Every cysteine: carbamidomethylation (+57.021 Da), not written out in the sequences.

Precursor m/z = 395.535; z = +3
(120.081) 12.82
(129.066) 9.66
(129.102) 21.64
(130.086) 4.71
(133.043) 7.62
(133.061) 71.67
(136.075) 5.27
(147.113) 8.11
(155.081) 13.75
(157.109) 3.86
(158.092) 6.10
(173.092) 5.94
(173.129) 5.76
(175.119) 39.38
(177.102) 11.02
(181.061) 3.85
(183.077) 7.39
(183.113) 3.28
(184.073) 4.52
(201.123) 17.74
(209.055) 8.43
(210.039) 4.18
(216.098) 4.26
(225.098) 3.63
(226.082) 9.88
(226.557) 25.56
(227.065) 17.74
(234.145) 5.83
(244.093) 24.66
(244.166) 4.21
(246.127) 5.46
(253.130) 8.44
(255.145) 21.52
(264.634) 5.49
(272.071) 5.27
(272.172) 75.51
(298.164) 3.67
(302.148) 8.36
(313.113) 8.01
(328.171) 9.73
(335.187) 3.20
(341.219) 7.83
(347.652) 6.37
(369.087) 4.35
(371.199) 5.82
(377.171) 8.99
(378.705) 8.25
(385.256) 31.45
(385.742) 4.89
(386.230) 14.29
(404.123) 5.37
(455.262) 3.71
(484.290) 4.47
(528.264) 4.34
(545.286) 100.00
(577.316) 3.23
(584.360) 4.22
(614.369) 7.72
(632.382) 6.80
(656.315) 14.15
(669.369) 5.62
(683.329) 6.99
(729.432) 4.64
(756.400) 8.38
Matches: {"EADLSGQIHSK": "high, 90%"}
Mods: none | Theoretical neutral mass: 1183.5833 Da | Backbone bonds with an ion: 6 of 10 | Species: Fervidobacterium changbaicum | Precursor neutral mass: 1183.583 Da
Marked peaks:
(120.081) 12.82 "?"
(129.066) 9.66 "?"
(129.102) 21.64 "y1-H2O"
(130.086) 4.71 "y1-NH3"
(133.043) 7.62 "?"
(133.061) 71.67 "?"
(136.075) 5.27 "?"
(147.113) 8.11 "y1"
(155.081) 13.75 "?"
(157.109) 3.86 "?"
(158.092) 6.10 "?"
(173.092) 5.94 "a2"
(173.129) 5.76 "?"
(175.119) 39.38 "?"
(177.102) 11.02 "y3-H2O 2+"
(181.061) 3.85 "?"
(183.077) 7.39 "b2-H2O"
(183.113) 3.28 "?"
(184.073) 4.52 "?"
(201.123) 17.74 "?"
(209.055) 8.43 "?"
(210.039) 4.18 "?"
(216.098) 4.26 "?"
(225.098) 3.63 "?"
(226.082) 9.88 "?"
(226.557) 25.56 "?"
(227.065) 17.74 "?"
(234.145) 5.83 "y2"
(244.093) 24.66 "?"
(244.166) 4.21 "?"
(246.127) 5.46 "?"
(253.130) 8.44 "?"
(255.145) 21.52 "?"
(264.634) 5.49 "?"
(272.071) 5.27 "?"
(272.172) 75.51 "?"
(298.164) 3.67 "y5-NH3 2+"
(302.148) 8.36 "?"
(313.113) 8.01 "?"
(328.171) 9.73 "?"
(335.187) 3.20 "y6 2+"
(341.219) 7.83 "?"
(347.652) 6.37 "?"
(369.087) 4.35 "?"
(371.199) 5.82 "y3"
(377.171) 8.99 "?"
(378.705) 8.25 "y7 2+"
(385.256) 31.45 "?"
(385.742) 4.89 "?"
(386.230) 14.29 "?"
(404.123) 5.37 "?"
(455.262) 3.71 "?"
(484.290) 4.47 "y4"
(528.264) 4.34 "?"
(545.286) 100.00 "?"
(577.316) 3.23 "?"
(584.360) 4.22 "?"
(614.369) 7.72 "?"
(632.382) 6.80 "?"
(656.315) 14.15 "?"
(669.369) 5.62 "y6"
(683.329) 6.99 "?"
(729.432) 4.64 "?"
(756.400) 8.38 "y7"

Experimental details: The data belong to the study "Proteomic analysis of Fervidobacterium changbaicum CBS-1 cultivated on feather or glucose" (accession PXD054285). Species: Fervidobacterium changbaicum. Experimental condition: strain: CBS-1; genome: CP026721. Enzyme used for proteolysis: trypsin. Spectra from Orbitrap Exploris 480.